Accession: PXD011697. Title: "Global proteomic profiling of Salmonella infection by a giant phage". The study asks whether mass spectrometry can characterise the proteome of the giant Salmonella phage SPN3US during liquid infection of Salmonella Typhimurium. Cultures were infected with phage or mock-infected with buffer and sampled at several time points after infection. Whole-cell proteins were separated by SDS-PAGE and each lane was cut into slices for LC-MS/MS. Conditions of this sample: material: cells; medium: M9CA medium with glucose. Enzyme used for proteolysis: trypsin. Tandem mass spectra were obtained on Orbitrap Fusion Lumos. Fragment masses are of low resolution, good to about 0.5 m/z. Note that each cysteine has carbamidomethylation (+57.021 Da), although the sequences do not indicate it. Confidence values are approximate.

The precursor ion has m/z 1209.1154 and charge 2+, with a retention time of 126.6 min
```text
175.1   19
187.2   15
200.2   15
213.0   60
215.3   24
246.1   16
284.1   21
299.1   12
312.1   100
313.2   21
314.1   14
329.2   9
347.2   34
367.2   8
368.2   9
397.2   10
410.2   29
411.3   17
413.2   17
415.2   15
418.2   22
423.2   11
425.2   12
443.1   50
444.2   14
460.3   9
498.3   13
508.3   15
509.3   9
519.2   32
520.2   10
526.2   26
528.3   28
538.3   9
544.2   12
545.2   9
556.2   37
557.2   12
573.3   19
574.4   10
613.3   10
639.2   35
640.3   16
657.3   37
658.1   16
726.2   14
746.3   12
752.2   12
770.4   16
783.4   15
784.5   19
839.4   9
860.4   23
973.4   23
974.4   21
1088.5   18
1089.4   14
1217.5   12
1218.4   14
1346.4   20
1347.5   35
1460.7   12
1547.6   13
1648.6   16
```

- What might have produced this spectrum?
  {"LTPDVMLTSIEEDINNLTATAR": "99%"}

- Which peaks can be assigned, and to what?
  y1 175.1; a2 187.2; y2 246.1; a3 284.1; b3 312.1; y3 347.2; y4 418.2; a5 498.3; b5-H2O 508.3; y5 519.2; y5 isotope 520.2; b5 526.2; b6-H2O 639.2; b6-H2O isotope 640.3; b6 657.3; b6 isotope 658.1; y7 746.3; b7 770.4; y8 860.4; y9 973.4; y10 1088.5; y10 isotope 1089.4; y11 1217.5

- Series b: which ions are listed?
  b3, b5, b6 and b7.